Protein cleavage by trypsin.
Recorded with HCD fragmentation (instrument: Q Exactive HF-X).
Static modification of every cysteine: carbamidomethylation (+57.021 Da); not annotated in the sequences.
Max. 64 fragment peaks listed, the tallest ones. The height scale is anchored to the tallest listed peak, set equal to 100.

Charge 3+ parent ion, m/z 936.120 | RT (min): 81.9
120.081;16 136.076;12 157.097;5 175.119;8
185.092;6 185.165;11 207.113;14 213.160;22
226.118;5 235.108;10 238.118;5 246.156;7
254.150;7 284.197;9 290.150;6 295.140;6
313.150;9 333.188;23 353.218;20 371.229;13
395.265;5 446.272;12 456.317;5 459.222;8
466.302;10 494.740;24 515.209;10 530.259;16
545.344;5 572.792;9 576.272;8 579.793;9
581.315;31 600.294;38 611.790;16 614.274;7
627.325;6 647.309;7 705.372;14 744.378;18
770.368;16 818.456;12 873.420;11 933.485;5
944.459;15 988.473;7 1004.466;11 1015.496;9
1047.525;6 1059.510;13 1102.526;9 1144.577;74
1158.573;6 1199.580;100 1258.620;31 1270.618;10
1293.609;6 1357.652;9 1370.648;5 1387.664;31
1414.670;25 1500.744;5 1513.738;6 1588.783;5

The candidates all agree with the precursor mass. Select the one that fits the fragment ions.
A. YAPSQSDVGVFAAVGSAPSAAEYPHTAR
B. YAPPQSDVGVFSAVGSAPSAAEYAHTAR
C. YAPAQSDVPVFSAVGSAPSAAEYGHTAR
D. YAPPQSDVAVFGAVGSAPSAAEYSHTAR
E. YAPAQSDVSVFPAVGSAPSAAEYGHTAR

YAPSQSDVGVFAAVGSAPSAAEYPHTAR, candidate A. A count of matched b and y ions gives 17 for A, 4 for B, 3 for C, 3 for D and 4 for E.

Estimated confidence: confident
Identified fragments:
y1: 175.119
y2: 246.156
y5: 581.315
y6: 744.378
y7: 873.420
y8: 944.459
y9: 1015.496
y10: 1102.526
y11: 1199.580
y11^2: 600.294
y12: 1270.618
y13: 1357.652
y14: 1414.670
y15: 1513.738
b2: 235.108
b10: 1004.466
b13: 1293.609
a2: 207.113
int(VG): 157.097
int(PS): 185.092
int(FAA): 290.150
int(PSQ-H2O): 295.140
int(PSQ): 313.150
int(PSQSD): 515.209
int(PSQSDV): 614.274
F immonium: 120.081
Y immonium: 136.076